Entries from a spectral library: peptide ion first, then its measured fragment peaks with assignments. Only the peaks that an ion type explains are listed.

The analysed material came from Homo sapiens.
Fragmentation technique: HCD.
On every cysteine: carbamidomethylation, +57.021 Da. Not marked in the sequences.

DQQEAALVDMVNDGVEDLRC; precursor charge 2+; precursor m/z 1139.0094
226.083 [7] "b2-H2O"
227.067 [8] "b2-NH3"
230.114 [6] "internal QE-CO"
240.098 [11] "internal QE-H2O"
244.093 [31] "b2"
257.124 [8] "internal QQ"
258.109 [22] "internal QE"
318.125 [5] "y2-NH3"
329.146 [23] "internal QEA"
335.149 [16] "y2"
354.143 [5] "b3-H2O"
355.126 [14] "b3-NH3"
372.152 [21] "b3"
400.184 [9] "internal QEAA"
448.234 [100] "y3"
473.200 [8] "a4"
483.187 [7] "b4-H2O"
484.167 [14] "b4-NH3"
501.195 [23] "b4"
554.224 [6] "b5-H2O"
555.208 [8] "b5-NH3"
563.262 [22] "y4"
572.231 [14] "b5"
625.262 [5] "b6-H2O"
626.244 [5] "b6-NH3"
643.268 [28] "b6"
692.301 [17] "y5"
738.342 [5] "b7-H2O"
739.330 [6] "b7-NH3"
756.349 [14] "b7"
848.394 [89] "y7"
1077.466 [31] "y9"
1176.533 [21] "y10"
1307.573 [43] "y11"
1422.600 [71] "y12"
1521.666 [47] "y13"
1634.750 [39] "y14"
1705.787 [23] "y15"
1776.819 [12] "y16"
Certainty: very high, 99%